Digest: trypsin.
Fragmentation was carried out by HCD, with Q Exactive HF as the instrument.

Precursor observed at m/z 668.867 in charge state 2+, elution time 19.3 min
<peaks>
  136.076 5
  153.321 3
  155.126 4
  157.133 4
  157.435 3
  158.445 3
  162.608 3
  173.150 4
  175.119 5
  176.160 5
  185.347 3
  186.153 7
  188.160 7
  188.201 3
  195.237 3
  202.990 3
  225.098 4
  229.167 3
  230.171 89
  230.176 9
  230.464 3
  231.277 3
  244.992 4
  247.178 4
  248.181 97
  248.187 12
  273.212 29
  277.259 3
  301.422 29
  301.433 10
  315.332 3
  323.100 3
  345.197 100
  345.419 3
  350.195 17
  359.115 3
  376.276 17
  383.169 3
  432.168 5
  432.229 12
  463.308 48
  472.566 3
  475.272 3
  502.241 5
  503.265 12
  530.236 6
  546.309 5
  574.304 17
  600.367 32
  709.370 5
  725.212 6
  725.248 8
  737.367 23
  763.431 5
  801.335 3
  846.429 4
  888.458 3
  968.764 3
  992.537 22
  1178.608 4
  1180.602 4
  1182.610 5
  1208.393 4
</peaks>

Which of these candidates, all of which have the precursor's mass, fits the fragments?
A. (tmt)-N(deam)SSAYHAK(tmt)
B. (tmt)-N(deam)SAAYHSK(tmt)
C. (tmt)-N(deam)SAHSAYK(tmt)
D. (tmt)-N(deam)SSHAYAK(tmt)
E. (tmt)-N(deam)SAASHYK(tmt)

B, which is (tmt)-N(deam)SAAYHSK(tmt). b and y ions matched to peaks: 4 for A, 10 for B, 5 for C, 4 for D and 7 for E.

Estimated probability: 99%
Peak identities: b1 = 345.197, whole tag = 230.171, y2 = 463.308, y3 = 600.367, b5 = 737.367, y7 = 992.537, y1 = 376.276, b4 = 574.304, b2 = 432.229, b3 = 503.265, a4 = 546.309, Y immonium = 136.076, a5 = 709.370, y4 = 763.431, a3 = 475.272